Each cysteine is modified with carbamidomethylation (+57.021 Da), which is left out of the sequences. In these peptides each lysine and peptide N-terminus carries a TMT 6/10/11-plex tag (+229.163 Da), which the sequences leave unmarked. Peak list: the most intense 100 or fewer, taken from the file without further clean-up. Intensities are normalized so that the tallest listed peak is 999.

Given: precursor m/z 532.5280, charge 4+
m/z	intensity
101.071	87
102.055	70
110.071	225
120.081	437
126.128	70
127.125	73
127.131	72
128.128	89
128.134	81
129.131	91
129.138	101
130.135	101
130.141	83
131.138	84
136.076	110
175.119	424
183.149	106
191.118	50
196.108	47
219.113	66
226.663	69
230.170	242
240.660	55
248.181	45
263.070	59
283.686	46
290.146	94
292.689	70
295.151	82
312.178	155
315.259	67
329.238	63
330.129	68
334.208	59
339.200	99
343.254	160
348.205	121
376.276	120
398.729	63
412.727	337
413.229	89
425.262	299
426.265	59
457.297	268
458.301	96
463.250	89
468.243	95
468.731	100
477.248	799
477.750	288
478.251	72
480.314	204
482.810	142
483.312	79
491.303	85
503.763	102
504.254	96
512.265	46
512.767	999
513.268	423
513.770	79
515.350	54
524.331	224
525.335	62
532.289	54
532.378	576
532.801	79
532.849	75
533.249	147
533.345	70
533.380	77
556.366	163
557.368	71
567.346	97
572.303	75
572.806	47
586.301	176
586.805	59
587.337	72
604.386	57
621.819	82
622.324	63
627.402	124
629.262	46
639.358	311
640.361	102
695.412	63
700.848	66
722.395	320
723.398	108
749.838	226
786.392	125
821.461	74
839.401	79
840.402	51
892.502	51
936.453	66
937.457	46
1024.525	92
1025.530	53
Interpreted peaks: 175.119 is y1 +R, 312.178 is y2 +H, 425.262 is y3 +L, 524.331 is y4 +V, 639.358 is y5 +D, 786.392 is y6 +M(+15.99), 343.254 is b1 +I, 480.314 is b2 +H, 240.660 is b2++, 567.346 is b3 +S, 348.205 is b4++ +Q, 412.727 is b5++ +E, 477.248 is b6++ +E, 1024.525 is b7 +A, 512.767 is b7++, 586.301 is b8++ +F, 621.819 is b9++ +A, 295.151 is y2-NH3, 722.395 is y6-CH4SO, 821.461 is y7-CH4SO, 892.502 is y8-CH4SO, 339.200 is b4-H2O++, 468.243 is b6-H2O++, 468.731 is b6-NH3++, 503.763 is b7-H2O++, 504.254 is b7-NH3++, 315.259 is a1, 191.118 is AF-CO internal, 219.113 is AF internal, 263.070 is M(+15.99)D internal, 330.129 is EEA internal, 101.071 is Q immonium, 102.055 is E immonium, 110.071 is H immonium, 120.081 is F immonium, 230.170 is whole tag, 126.128 is tag reporter, 127.125 is tag reporter, 127.131 is tag reporter, 128.128 is tag reporter, 128.134 is tag reporter, 129.131 is tag reporter, 129.138 is tag reporter, 130.135 is tag reporter, 130.141 is tag reporter, 131.138 is tag reporter, 413.229 is b5++ isotope, 426.265 is y3 isotope, 477.750 is b6++ isotope, 478.251 is b6++ 2nd isotope, 513.268 is b7++ isotope, 513.770 is b7++ 2nd isotope, 525.335 is y4 isotope, 586.805 is b8++ isotope, 622.324 is b9++ isotope, 640.361 is y5 isotope, 723.398 is y6-CH4SO isotope, 1025.530 is b7 isotope
Peptide candidates:
1. IHSQEEAFAVM(+15.99)DVLHR [near certain]
Modified residues: oxidation on M11
Theoretical neutral mass: 2126.0782 Da
Error: +2.2 ppm
Intensity explained: 70%
Bond coverage: 15 of 15
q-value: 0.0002

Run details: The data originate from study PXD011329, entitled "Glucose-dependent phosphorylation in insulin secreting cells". Organism of origin: Rattus norvegicus. Experimental condition: strain: INS-1E; material: cell lysate; medium: Krebs-Ringer bicarbonate HEPES buffer; extract: TiO2 phosphopeptide-enriched; multiplexed conditions: high glucose 16.7 mM and low glucose 2.5 mM at 5, 30 and 60 min. The proteins were cleaved with trypsin. The mass spectrometer used for acquisition was LTQ Orbitrap Elite.